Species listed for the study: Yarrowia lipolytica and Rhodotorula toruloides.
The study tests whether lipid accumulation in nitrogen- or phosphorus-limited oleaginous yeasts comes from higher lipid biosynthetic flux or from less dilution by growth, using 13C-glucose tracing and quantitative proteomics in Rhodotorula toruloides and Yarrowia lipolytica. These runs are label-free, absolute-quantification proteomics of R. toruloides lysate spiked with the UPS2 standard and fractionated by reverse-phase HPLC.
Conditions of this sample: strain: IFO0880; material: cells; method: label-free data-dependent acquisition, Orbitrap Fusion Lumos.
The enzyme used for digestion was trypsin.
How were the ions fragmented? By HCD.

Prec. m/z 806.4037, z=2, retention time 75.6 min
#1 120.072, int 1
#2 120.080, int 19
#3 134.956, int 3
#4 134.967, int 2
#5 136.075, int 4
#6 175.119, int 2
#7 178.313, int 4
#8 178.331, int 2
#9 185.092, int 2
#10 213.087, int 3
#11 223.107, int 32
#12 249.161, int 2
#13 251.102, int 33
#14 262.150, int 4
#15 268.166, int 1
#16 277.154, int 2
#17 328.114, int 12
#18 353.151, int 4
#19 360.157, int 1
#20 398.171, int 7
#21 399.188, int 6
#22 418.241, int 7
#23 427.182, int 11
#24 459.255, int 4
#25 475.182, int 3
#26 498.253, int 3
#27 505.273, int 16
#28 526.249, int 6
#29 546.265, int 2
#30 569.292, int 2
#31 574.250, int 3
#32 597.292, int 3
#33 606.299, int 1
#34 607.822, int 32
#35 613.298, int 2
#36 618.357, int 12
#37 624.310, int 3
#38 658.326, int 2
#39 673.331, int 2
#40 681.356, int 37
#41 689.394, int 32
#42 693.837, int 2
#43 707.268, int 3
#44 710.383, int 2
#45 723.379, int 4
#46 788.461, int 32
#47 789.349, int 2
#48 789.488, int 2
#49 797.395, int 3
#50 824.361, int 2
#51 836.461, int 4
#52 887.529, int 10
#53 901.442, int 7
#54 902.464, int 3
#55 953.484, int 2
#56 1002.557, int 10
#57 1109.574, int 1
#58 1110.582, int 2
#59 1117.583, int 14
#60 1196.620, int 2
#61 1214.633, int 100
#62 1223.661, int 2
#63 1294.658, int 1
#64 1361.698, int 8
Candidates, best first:
#1 SYFPDDVVALSGVSR (confidence 99%)
Precursor error: -0.7 ppm
Bonds covered: 12 of 14
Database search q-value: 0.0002
Stretches of unproven order: S1-Y2, G12-V13
Marked peaks:
120.080  Imm-F
136.075  Imm-Y
175.119  y1+
185.092  internal PD-CO
213.087  internal PD
223.107  a2+
251.102  b2+
262.150  y2+
328.114  internal PDD
360.157  internal FPD
398.171  b3+
418.241  y4+
427.182  internal PDDV
475.182  internal FPDD
505.273  y5+
526.249  internal PDDVV
597.292  internal PDDVVA
607.822  y12++
618.357  y6+
681.356  y13++
689.394  y7+
707.268  b6-H2O+
788.461  y8+
797.395  p-H2O++
887.529  y9+
1002.557  y10+
1117.583  y11+
1196.620  y12-H2O+
1214.633  y12+
1361.698  y13+